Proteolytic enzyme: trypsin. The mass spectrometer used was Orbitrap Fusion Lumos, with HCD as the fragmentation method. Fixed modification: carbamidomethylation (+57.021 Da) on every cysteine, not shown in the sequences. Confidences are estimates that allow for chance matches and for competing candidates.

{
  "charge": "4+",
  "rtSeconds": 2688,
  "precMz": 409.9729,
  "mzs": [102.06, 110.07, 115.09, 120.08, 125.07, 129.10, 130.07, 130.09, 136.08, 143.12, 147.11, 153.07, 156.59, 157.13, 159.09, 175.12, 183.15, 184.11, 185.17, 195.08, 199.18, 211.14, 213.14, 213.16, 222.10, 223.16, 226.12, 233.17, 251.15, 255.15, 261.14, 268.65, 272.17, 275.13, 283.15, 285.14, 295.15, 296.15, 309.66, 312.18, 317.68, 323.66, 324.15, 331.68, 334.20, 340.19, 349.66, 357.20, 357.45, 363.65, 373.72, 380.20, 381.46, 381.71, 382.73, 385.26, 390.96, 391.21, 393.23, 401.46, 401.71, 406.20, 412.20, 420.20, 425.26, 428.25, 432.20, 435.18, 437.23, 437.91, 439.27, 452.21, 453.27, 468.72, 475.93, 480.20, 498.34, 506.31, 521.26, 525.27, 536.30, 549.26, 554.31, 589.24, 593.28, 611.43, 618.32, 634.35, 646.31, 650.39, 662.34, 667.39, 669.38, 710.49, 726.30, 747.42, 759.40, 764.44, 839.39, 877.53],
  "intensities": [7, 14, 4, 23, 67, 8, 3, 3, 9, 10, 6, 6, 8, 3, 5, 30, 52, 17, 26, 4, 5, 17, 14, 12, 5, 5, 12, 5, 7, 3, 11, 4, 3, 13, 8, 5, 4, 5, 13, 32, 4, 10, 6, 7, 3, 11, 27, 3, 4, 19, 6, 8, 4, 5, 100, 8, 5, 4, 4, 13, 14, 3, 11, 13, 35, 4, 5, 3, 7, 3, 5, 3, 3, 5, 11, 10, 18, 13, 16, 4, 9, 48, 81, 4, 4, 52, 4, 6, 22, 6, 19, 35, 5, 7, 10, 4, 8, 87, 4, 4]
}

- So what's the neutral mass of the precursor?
  By the relation M = (m/z − 1.00728) × 4, M is 1635.862 Da.

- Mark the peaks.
  immonium E at 102.06, immonium H at 110.07, y2 2+ at 156.59, immonium W at 159.09, y1 at 175.12, a2 at 184.11, b2-NH3 at 195.08, y3 2+ at 213.14, y4-H2O 2+ at 268.65, y2-NH3 at 295.15, y2 at 312.18, y5 2+ at 334.20, internal PIE at 340.19, y11 4+ at 357.20, y11 4+ 13C at 357.45, y6-H2O 2+ at 373.72, y12 4+ at 381.46, y12 4+ 13C at 381.71, y6 2+ at 382.73, internal PQW at 412.20, y3 at 425.26, internal WHI at 437.23, y7 2+ at 439.27, internal QWH at 452.21, internal IPIE at 453.27, y11 3+ at 475.93, y4-H2O at 536.30, internal PQWH at 549.26, y4 at 554.31, internal PPQWH at 646.31, internal PQWHI at 662.34, y5 at 667.39, y6-NH3 at 747.42, internal PPQWHI at 759.40, y6 at 764.44, y7 at 877.53

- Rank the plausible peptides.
  1) NPPQWHIPIELHR (firm, 99%)